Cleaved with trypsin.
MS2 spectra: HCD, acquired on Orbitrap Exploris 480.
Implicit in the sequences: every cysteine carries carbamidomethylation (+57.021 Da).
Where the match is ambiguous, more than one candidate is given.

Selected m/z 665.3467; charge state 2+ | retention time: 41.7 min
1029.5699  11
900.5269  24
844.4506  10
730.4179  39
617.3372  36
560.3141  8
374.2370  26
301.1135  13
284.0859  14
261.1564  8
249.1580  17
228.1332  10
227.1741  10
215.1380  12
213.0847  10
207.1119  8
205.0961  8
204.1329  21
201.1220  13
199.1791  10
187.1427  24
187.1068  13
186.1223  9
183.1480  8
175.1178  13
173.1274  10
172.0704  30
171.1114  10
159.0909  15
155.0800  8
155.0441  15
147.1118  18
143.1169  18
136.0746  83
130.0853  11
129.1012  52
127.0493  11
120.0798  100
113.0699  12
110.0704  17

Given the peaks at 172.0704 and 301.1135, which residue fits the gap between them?
gap=129.0431; residue=glutamate (E); residue mass=129.0426

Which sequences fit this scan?
GNEEGIIGWGLGK - very high, 99%

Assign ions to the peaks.
- y1, 147.1118
- y2, 204.1329
- y4, 374.2370
- y5, 560.3141
- y6, 617.3372
- y7, 730.4179
- y9, 900.5269
- y10, 1029.5699
- b2, 172.0704
- b3, 301.1135
- y1-H2O, 129.1012
- y1-NH3, 130.0853
- y2-H2O, 186.1223
- y2-NH3, 187.1068
- b2-NH3, 155.0441
- b3-NH3, 284.0859
- int. GLG, 228.1332
- imm(W), 159.0909

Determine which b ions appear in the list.
b2 and b3.

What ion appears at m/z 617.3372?
For m/z 617.3372, the assignment is y6: the last 6 residues (GWGLGK), charge 1+.

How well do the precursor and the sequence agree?
We calculate m/z 665.3435, so the error is +4.8 ppm.